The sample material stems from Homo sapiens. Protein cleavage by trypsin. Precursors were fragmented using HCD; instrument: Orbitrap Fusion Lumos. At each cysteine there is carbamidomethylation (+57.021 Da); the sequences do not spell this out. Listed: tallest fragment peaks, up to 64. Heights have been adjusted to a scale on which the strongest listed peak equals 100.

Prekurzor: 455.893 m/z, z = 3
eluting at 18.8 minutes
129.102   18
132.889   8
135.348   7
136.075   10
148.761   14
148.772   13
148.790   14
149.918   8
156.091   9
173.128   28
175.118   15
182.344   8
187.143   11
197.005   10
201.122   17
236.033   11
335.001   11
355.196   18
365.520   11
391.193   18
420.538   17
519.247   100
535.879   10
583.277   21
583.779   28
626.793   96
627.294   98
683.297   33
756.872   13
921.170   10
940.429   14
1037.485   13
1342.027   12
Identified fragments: {"175.118": "y1 +R", "391.193": "y3 +SE", "683.297": "y5 +YE", "940.429": "y7 +EK", "1037.485": "y8 +P", "519.247": "y8++", "583.277": "y10++ +GA", "626.793": "y11++ +S", "201.122": "b2 +IS", "173.128": "a2", "355.196": "internal PEK", "136.075": "imm(Y)", "583.779": "y10++ iso1", "627.294": "y11++ iso1"}
Interpretation: ISGAPEKYESER
Reliability: 99%
Elemental formula: C58H92N16O22
Bond coverage: 7 of 11
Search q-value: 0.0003
Protein's organism: Homo sapiens
Residues the ladder does not order: G3-A4, E6-K7, Y8-E9, S10-E11